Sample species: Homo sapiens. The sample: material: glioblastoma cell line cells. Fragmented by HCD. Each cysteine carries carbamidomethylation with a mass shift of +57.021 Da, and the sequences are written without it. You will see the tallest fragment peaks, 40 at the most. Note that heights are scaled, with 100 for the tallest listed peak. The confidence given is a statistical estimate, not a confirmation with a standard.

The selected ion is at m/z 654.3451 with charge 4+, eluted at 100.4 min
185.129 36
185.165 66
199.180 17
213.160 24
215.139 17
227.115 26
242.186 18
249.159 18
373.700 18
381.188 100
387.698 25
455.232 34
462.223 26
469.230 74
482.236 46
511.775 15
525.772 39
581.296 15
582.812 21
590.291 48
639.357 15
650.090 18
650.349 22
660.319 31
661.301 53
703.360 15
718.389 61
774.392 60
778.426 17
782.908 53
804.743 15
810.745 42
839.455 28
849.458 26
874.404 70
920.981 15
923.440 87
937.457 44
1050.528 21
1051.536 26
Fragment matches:
| m/z | ion |
|---|---|
| 227.115 | y2+ +HA |
| 381.188 | y4+ +PG |
| 482.236 | y5+ +T |
| 581.296 | y6+ +V |
| 923.440 | y9+ +PNM |
| 462.223 | y9++ |
| 1051.536 | y10+ +K |
| 582.812 | y11++ +L |
| 639.357 | y12++ +L |
| 718.389 | y14++ +GT |
| 782.908 | y15++ +E |
| 839.455 | y16++ +L |
| 920.981 | y17++ +Y |
| 810.745 | y22+++ |
| 185.129 | b2+ +AL |
| 661.301 | b6+ |
| 774.392 | b7+ +I |
| 387.698 | b7++ |
| 937.457 | b8+ +Y |
| 469.230 | b8++ |
| 1050.528 | b9+ +L |
| 525.772 | b9++ |
| 590.291 | b10++ +E |
| 660.319 | b12-H2O++ |
| 650.090 | parent-NH3++++ |
| 215.139 | TL internal |
| 242.186 | LK internal |
Suggested sequence: ALSDHHIYLEGTLLKPNMVTPGHA (confident)
Mods: none | Chemical formula: C117H184N32O34S | Error: +5.3 ppm | Explained intensity: 75% | Cleavages seen: 14 of 23